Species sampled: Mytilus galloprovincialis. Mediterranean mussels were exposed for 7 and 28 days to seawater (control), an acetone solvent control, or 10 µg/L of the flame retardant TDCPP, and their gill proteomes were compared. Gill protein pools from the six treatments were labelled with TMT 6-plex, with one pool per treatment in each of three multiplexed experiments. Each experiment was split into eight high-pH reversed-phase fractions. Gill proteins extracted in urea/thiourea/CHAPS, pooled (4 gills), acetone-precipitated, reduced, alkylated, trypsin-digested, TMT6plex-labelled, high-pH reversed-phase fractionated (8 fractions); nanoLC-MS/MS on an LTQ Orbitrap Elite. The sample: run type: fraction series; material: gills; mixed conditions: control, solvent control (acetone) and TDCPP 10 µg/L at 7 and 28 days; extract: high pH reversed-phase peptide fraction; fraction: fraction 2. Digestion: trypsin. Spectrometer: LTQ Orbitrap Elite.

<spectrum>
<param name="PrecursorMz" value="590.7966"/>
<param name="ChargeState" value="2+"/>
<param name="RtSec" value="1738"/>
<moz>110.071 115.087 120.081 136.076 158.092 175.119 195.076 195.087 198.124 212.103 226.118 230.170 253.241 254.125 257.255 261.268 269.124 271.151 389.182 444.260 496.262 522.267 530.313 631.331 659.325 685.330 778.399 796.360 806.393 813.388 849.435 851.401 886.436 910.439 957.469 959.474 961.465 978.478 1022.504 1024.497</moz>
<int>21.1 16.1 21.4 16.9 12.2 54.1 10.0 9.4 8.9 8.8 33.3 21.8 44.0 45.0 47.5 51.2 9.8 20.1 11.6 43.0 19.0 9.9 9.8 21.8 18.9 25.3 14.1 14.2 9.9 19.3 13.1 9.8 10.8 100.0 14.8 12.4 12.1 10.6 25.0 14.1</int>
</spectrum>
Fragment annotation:
Imm-F: 120.081
Imm-Y: 136.076
y_1-NH3+: 158.092
y_1+: 175.119
int(PQ-CO): 198.124
int(PQ): 226.118
b_2-NH3+: 254.125
b_2+: 271.151
int(PQY): 389.182
b_4+: 496.262
y_4+: 522.267
a_5+: 631.331
b_5+: 659.325
y_5+: 685.330
a_6+: 778.399
y_6-NH3+: 796.360
b_6+: 806.393
y_6+: 813.388
y_7+: 910.439
Proposed sequence: NRPQYFAER
Confidence: 0.99
Could also be: nothing close
PTMs: none; Intensity explained: 53%; Bonds covered: 6 of 8; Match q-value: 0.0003; Taxon: Mytilus galloprovincialis; Residues the ladder does not order: N1-R2, A7-E8